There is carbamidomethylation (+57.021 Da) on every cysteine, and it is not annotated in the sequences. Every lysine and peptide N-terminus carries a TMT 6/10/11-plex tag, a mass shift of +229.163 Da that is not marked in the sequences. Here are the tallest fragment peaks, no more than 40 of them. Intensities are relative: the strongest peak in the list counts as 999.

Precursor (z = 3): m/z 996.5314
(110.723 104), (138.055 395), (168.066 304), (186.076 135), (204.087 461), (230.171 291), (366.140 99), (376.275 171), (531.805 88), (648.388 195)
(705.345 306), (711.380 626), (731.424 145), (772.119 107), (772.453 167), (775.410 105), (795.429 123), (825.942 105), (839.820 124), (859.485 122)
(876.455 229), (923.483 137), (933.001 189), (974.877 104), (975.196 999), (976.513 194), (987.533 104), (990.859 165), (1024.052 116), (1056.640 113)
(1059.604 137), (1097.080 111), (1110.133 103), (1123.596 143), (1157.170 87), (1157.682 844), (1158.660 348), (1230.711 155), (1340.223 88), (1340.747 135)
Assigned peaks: y1 376.275 | y4 648.388 | y5 795.429 | y6 923.483 | y8 1123.596 | b4 705.345 | b5++ 531.805 | b8++ 711.380 | b9++ 775.410 | b11++ 876.455 | b12++ 933.001 | b13++ 976.513 | b15++ 1097.080 | y5-CH4SO 731.424 | y6-CH4SO 859.485 | y8-CH4SO 1059.604 | b14-H2O++ 1024.052 | p-CH4SO+++ 975.196 | p-NH3+++ 990.859 | whole tag 230.171
Possible sequences:
* MQTDKPFDQTTISLQM(ox)GTNK (very high, 99%)
Mods: oxidation on M16; Chemical formula: C120[13C]12H218N29[15N]3O41S2; Intensity explained: 53%; Bond coverage: 11 of 19; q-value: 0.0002; Measured neutral mass: 2986.572 Da; Order not fixed by the main ion series: M1-D4, P6-D8, G17-N19

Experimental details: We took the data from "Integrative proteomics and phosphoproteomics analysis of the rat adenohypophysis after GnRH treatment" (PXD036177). Taxonomy: Rattus norvegicus. The sample: material: adenohypophysis; multiplexed conditions: negative control and GnRH (gonadorelin) treated. For digestion, trypsin was used. How were the spectra acquired? On Q Exactive HF, using HCD.